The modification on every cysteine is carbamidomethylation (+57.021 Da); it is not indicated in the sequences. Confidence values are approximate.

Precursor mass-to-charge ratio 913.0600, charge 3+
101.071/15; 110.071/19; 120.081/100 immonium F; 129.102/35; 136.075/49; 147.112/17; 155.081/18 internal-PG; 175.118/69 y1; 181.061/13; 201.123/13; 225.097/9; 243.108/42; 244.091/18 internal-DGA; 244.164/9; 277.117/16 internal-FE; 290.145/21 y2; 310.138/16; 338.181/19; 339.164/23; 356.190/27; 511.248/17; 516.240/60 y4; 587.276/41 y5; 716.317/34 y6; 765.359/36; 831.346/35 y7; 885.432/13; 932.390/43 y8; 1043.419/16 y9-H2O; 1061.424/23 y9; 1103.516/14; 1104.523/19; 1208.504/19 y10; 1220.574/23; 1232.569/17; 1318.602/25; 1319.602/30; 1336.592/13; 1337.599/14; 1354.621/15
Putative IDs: {"GSSPGIQ[Deamidated]DTLEAEDGAFETDEAPEDR": 0.55, "GSSPGIQDTLEAEDGAFETDEAPEDR picked at isotope +1": 0.30}
Source protein: WD repeat-containing protein 3 (WDR3, Q9UNX4)
Location: 239-264
Organism: Homo sapiens

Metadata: The analysed material came from Homo sapiens. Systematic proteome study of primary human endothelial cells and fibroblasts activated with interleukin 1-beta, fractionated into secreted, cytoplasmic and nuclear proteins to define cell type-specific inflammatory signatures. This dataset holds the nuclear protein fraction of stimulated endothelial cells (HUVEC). Sample details: strain: HUVEC (primary human umbilical vein endothelial cells); material: endothelial cells; treatment: interleukin 1-beta; extract: nuclear protein fraction; method: label-free DDA, Q Exactive. Cleavage enzyme: trypsin. Peptides were fragmented with HCD.